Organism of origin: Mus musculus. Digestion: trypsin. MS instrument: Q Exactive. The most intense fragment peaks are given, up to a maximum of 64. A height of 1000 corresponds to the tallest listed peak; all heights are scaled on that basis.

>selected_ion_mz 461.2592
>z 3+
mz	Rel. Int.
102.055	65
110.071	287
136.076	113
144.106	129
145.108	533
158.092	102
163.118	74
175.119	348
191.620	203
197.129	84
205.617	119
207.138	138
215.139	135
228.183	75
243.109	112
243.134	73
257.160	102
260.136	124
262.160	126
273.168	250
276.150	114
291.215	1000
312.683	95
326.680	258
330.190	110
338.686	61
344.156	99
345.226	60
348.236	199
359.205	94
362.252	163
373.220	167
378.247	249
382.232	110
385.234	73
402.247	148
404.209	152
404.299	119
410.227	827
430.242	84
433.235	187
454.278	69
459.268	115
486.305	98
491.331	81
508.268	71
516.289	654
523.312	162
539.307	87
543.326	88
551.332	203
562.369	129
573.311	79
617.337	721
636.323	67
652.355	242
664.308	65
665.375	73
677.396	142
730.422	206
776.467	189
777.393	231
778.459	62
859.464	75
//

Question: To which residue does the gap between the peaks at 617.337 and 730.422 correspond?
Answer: gap=113.085; residue=leucine or isoleucine (L/I); residue mass=113.084

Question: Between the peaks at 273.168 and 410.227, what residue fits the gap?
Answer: The gap amounts to 137.059; the matching residue is histidine (H) at residue mass 137.059.

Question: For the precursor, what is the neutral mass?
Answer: 1380.756 Da = 3 × (m/z − 1.00728).

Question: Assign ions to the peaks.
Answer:
immonium E	102.06
immonium H	110.07
whole tag	145.11
y1-NH3	158.09
y1	175.12
internal-IT-H2O	197.13
b2²⁺	205.62
internal-IT	215.14
internal-GGQ	243.11
internal-LE	243.13
y2-NH3	257.16
b3²⁺	262.16
b1	273.17
b4²⁺	326.68
internal-TGGQ	344.16
a2	382.23
y3	402.25
b2	410.23
y4	459.27
y5	516.29
b3	523.31
y6	617.34
b4	652.36
y7	730.42
y8	859.46

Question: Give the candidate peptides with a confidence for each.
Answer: [iTRAQ4plex]-QHLEITGGQVR (prob. 0.99)